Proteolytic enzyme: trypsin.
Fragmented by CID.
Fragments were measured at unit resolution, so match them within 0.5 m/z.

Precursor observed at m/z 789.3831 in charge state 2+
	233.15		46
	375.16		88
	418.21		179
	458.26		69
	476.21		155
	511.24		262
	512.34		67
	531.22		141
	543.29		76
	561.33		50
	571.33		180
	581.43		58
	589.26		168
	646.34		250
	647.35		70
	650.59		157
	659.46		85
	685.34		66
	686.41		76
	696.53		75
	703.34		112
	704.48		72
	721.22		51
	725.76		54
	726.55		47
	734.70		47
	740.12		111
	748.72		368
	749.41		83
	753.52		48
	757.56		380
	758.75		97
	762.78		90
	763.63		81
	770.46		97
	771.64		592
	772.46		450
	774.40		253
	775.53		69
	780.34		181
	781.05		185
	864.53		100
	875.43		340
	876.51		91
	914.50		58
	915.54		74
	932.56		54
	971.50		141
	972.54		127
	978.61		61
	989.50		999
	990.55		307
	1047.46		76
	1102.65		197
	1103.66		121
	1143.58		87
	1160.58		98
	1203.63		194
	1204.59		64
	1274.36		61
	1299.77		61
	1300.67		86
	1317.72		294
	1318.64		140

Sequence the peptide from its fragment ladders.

At charge 2+, a precursor m/z of 789.3831 gives a neutral mass of 1576.752 Da.

Stepping through the y ions from the C-terminus, beginning from water plus a proton (19.018):
y 418.21: +399.19 = a gap (residues unknown)
y 531.22: +113.01 = L/I
y 646.34: +115.12 = D
y 774.40: +128.06 = K/Q
y 875.43: +101.03 = T
y 989.50: +114.07 = N
y 1102.65: +113.15 = L/I
y 1203.63: +100.98 = T
y 1317.72: +114.09 = N
MH+ - last y ion: 260.04 = a gap, perhaps E + M, or F + L/I, or L/I + M(+15.99), or P + Y

Series: b; read from: N-terminus; start: a proton (1.007):
b 375.16: +374.15 = a gap (residues unknown)
b 476.21: +101.05 = T
b 589.26: +113.05 = L/I
b 703.34: +114.08 = N
b 932.56: +229.22 = a gap, perhaps D + N, or K/Q + T
b 1047.46: +114.90 = D
b 1160.58: +113.12 = L/I
Taking water and the last b ion from MH+ leaves 399.17 = a gap (residues unknown)

These singly charged ions give only part of the sequence: {260.04}NTLNT(K/Q)DL{399.19}. Leu and Ile weigh the same, so both are written L.

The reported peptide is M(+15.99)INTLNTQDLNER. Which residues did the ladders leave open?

260.04 = M(+15.99)I (calculated 260.119)
399.19 = NER (calculated 399.187)
Peptide mass: 1576.752 Da (calculated).

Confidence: 99%
Fragment assignments: 233.15: a(2) | 375.16: b(3) | 418.21: y(3) | 458.26: b(4)-H2O | 476.21: b(4) | 531.22: y(4) | 561.33: a(5) | 571.33: b(5)-H2O | 589.26: b(5) | 646.34: y(5) | 647.35: y(5) iso1 | 659.46: y(11)++ | 685.34: b(6)-H2O | 686.41: b(6)-NH3 | 703.34: b(6) | 774.40: y(6) | 775.53: y(6) iso1 | 780.34: p-H2O++ | 875.43: y(7) | 876.51: y(7) iso1 | 914.50: b(8)-H2O | 915.54: b(8)-NH3 | 932.56: b(8) | 971.50: y(8)-H2O | 989.50: y(8) | 990.55: y(8) iso1 | 1047.46: b(9) | 1102.65: y(9) | 1103.66: y(9) iso1 | 1143.58: b(10)-NH3 | 1160.58: b(10) | 1203.63: y(10) | 1204.59: y(10) iso1 | 1299.77: y(11)-H2O | 1300.67: y(11)-NH3 | 1317.72: y(11) | 1318.64: y(11) iso1